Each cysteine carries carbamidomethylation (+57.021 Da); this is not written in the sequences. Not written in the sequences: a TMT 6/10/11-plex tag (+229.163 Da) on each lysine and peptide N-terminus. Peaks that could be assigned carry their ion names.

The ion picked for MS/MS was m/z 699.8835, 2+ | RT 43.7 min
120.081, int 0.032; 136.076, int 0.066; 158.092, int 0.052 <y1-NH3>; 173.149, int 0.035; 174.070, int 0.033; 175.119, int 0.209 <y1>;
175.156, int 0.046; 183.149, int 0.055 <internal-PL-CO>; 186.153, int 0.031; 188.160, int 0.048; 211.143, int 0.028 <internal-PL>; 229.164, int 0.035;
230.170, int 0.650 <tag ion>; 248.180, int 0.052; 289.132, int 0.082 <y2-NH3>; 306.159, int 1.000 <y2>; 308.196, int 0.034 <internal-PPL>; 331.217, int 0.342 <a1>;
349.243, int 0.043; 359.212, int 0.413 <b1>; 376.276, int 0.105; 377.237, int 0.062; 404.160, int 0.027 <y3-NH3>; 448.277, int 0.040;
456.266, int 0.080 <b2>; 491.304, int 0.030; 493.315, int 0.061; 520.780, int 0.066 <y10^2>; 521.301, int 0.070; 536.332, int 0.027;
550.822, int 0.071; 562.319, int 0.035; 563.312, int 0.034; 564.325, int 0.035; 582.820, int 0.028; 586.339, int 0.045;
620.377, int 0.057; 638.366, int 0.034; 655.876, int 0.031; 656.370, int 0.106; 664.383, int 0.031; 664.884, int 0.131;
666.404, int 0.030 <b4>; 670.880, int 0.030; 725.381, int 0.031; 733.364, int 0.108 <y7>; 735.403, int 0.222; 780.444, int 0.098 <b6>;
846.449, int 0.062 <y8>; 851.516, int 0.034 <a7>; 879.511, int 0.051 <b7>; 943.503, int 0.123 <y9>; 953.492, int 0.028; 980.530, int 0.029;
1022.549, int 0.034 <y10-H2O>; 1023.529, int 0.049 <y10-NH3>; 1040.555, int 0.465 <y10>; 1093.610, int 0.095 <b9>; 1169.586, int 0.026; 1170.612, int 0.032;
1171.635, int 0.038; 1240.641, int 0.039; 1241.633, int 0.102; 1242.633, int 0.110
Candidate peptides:
1) EPPLGGVVDMR - 99%
Mods: only the fixed ones
Monoisotopic mass: 1397.7540 Da
Error: -1.1 ppm
Matched intensity: 66%
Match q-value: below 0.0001
Organism: Homo sapiens
Neutral mass: 1397.752 Da
Order not fixed by the main ion series: V8-D9

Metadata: Species sampled: Homo sapiens. Proteolysis: trypsin. The peptide ions were fragmented by HCD; the mass spectrometer was Orbitrap Fusion.